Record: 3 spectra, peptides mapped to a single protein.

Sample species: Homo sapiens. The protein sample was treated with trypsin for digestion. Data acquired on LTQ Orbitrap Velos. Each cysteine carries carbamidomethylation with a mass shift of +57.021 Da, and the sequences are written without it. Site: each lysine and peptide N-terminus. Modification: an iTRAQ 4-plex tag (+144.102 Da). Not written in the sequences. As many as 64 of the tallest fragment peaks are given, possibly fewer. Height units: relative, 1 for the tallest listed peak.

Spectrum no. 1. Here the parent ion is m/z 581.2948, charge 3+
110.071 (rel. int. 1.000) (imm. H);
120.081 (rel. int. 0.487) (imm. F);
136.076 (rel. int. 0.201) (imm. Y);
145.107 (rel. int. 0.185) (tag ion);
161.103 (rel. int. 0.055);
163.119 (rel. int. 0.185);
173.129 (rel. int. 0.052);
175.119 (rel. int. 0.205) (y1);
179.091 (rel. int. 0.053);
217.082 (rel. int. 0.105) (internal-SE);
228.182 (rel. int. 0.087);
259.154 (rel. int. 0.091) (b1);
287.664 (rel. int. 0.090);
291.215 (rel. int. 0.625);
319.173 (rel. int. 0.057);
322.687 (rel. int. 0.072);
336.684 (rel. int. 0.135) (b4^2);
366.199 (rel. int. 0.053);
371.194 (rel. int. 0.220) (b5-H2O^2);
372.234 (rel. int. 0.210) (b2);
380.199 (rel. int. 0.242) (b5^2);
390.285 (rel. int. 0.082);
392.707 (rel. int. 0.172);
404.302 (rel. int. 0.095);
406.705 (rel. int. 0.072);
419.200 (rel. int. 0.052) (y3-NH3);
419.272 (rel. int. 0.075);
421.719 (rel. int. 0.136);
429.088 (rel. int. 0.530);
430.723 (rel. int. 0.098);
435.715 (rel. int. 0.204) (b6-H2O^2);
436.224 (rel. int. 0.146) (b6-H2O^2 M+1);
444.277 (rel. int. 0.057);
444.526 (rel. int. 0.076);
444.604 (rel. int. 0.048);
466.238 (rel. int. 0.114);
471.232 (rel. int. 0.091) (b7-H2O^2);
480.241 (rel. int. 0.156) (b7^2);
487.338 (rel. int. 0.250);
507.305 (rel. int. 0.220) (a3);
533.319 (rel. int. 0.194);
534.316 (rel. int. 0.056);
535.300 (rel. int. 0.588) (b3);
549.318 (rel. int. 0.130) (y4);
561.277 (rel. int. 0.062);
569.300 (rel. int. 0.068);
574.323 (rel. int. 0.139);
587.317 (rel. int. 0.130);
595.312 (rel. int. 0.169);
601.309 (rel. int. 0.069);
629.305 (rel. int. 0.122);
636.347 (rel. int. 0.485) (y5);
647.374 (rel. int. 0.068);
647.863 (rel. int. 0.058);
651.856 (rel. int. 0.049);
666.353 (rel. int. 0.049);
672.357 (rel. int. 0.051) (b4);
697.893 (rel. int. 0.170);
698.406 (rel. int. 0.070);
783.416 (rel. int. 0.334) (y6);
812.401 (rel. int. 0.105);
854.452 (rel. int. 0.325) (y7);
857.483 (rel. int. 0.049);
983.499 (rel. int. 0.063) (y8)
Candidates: {"NLYHSEAFSINFR": 0.99}

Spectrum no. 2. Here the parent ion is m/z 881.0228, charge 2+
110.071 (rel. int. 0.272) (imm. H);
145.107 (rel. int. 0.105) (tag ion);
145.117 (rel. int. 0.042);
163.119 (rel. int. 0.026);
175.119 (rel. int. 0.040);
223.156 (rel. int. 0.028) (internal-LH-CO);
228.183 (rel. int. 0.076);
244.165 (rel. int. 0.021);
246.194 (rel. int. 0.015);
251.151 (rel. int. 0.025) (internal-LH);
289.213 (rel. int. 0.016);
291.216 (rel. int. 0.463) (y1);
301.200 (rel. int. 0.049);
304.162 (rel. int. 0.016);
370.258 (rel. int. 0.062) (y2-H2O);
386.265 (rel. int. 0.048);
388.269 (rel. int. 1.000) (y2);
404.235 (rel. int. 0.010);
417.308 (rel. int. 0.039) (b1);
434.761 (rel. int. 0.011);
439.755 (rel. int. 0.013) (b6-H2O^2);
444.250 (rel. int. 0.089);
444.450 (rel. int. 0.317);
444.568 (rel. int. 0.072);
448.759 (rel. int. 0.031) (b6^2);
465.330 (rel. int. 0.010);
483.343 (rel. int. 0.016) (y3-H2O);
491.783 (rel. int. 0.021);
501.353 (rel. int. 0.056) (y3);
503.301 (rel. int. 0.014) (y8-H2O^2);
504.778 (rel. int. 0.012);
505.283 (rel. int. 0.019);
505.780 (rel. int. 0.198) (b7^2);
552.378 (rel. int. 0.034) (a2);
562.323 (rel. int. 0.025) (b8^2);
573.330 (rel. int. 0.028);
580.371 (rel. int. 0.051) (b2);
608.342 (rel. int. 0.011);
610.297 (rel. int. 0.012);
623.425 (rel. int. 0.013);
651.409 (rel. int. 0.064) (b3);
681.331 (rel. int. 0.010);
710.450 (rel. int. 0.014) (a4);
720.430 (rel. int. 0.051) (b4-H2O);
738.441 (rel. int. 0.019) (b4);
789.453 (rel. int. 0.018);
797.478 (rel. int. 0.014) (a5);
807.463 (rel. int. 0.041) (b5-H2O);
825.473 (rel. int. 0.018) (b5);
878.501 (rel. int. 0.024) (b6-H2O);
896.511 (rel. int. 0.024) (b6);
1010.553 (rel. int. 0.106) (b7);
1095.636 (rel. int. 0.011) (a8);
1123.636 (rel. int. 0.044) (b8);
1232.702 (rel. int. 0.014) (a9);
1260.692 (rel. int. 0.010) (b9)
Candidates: {"KYASSANLHLPK": 0.99}

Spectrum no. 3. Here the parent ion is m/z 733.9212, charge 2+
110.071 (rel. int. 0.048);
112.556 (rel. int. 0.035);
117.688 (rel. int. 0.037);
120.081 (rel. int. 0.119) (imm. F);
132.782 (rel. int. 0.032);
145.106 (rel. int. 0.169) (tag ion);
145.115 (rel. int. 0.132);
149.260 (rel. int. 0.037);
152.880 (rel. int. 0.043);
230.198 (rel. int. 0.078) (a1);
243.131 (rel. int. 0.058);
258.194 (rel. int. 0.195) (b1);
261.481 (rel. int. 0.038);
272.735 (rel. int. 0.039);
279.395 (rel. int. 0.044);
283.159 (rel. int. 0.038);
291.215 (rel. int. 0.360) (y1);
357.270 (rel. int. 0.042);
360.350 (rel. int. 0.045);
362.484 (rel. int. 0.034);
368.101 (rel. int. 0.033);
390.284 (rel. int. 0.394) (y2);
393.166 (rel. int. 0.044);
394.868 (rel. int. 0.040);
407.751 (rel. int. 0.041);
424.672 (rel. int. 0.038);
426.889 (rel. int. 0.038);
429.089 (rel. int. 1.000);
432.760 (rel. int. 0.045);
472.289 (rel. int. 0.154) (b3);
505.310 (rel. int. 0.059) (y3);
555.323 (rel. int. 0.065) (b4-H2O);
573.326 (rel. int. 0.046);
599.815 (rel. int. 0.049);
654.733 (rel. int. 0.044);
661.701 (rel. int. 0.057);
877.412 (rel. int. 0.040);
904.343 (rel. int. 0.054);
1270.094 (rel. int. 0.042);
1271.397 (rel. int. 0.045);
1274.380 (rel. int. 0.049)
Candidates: {"LVDTFLEDVK": 0.99}

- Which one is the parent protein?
  Alpha-1-antiproteinase (SERPINA1, P34955, Bos taurus).

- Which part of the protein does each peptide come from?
  LVDTFLEDVK (148-157), NLYHSEAFSINFR (158-170), KYASSANLHLPK (301-312).

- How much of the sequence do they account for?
  35 of its 416 residues (8%).